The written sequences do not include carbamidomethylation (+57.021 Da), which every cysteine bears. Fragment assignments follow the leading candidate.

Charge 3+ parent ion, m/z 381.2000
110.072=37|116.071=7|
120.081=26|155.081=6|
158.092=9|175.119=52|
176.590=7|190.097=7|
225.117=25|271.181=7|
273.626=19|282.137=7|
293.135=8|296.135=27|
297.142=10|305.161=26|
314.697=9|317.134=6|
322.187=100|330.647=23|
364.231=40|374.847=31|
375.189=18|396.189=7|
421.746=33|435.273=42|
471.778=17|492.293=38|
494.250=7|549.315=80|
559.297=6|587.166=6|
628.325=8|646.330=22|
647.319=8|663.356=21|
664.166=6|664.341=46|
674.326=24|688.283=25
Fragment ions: 175.119 -> y1 +R, 322.187 -> y2 +F, 435.273 -> y3 +L, 492.293 -> y4 +G, 549.315 -> y5 +G, 664.341 -> y6 +N[Deamidated], 297.142 -> b5²⁺, 158.092 -> y1-NH3, 305.161 -> y2-NH3, 647.319 -> y6-NH3, 494.250 -> y9-NH3²⁺, 110.072 -> imm(H), 120.081 -> imm(F)
Top candidate: HRSPN[Deamidated]GGLFR [almost certain, 99%]
PTMs: deamidation on N5; Share of listed intensity explained: 53%; Bonds covered: 6 of 9; Protein match: Glutamate receptor ionotropic, delta-1 (GRID1, Q9ULK0); Position in protein: 968-977; Taxon: Homo sapiens; Observed mass: 1140.578 Da; Residues the ladder does not order: H1-P4

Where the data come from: This one is from Homo sapiens. The sample was digested using trypsin. Method used for fragmentation: HCD.